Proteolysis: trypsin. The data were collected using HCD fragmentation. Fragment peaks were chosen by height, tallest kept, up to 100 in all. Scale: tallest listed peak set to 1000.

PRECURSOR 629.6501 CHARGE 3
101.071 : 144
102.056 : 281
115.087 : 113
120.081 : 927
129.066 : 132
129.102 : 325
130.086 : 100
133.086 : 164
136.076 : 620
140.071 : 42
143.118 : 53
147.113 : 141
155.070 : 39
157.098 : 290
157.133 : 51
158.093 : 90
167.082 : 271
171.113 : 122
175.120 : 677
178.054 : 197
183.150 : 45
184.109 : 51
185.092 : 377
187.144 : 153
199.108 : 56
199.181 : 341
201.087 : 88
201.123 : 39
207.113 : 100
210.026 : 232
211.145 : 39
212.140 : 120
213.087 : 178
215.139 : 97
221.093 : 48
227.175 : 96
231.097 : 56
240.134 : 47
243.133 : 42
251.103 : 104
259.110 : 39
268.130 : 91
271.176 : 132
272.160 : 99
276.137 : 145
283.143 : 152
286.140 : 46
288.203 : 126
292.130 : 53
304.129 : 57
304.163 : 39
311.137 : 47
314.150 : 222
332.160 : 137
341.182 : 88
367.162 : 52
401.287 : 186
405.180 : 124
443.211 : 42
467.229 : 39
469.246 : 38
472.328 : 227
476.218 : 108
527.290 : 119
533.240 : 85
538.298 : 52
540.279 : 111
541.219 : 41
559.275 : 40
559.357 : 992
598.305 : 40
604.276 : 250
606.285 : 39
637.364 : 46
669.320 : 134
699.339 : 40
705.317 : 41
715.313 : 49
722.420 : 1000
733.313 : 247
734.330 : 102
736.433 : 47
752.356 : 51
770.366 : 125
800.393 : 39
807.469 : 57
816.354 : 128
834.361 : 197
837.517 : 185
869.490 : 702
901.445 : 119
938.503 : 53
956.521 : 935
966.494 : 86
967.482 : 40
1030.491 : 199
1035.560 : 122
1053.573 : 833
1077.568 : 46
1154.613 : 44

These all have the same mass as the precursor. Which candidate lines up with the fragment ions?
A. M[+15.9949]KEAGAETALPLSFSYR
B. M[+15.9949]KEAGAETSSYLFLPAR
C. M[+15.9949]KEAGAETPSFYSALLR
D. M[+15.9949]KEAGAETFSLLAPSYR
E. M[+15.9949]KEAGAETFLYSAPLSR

Which one? C, M[+15.9949]KEAGAETPSFYSALLR.

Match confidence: 0.99
Labelled peaks:
101.071 int(AG-CO)
102.056 immonium E
120.081 immonium F
129.066 int(AG)
136.076 immonium Y
157.098 int(PS-CO)
158.093 y1-NH3
167.082 int(PS-H2O)
171.113 int(TP-CO)
175.120 y1
185.092 int(PS)
199.108 int(TP)
199.181 int(LL-CO)
201.087 int(EA)
212.140 b2-CH4SO
213.087 int(ET-H2O)
227.175 int(LL)
231.097 int(ET)
251.103 int(YS)
259.110 b2-NH3
268.130 int(TPS-H2O)
271.176 y2-NH3
272.160 int(SAL)
276.137 b2
283.143 int(FY-CO)
286.140 int(TPS)
288.203 y2
311.137 int(FY)
314.150 int(PSF-H2O)
332.160 int(PSF)
341.182 b3-CH4SO
367.162 b7++
401.287 y3
405.180 b3
472.328 y4
476.218 b4
527.290 y9++
533.240 b5
540.279 b6-CH4SO
559.357 y5
604.276 b6
669.320 b7-CH4SO
715.313 b7-H2O
722.420 y6
733.313 b7
770.366 b8-CH4SO
816.354 b8-H2O
834.361 b8
869.490 y7
938.503 y8-H2O
956.521 y8
1035.560 y9-H2O
1053.573 y9
1154.613 y10